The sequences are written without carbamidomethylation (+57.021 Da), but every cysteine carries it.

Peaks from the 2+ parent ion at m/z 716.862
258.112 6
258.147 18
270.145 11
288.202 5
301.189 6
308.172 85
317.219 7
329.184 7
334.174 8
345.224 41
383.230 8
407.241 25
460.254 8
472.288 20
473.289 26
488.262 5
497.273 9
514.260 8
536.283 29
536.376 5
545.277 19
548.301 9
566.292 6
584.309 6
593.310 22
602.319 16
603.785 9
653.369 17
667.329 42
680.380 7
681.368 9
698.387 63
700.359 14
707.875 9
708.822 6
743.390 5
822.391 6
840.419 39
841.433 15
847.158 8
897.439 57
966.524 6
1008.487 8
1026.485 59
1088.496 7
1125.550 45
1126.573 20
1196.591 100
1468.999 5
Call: VHAVEGPPGEN(deam)GLR, 0.99
Modified residues: deamidation on N11 | Calculated monoisotopic mass: 1431.7106 Da | Protein: Uncharacterized protein (MXAN_0745, Q1DEB2) | Measured neutral mass: 1431.709 Da | Order taken from the database: P7-E10, L13-R14
Peak assignments: 288.202 (y2) | 345.224 (y3) | 460.254 (y4) | 840.419 (y8) | 897.439 (y9) | 1026.485 (y10) | 1125.550 (y11) | 1196.591 (y12) | 667.329 (y13^2) | 308.172 (b3) | 407.241 (b4) | 536.283 (b5) | 593.310 (b6) | 1088.496 (b11) | 1008.487 (y10-H2O)

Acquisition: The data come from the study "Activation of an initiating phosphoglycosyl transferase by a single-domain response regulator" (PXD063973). The sample was taken from Myxococcus xanthus DK 1622. Digestion: trypsin. Instrument: Orbitrap Exploris 480, HCD.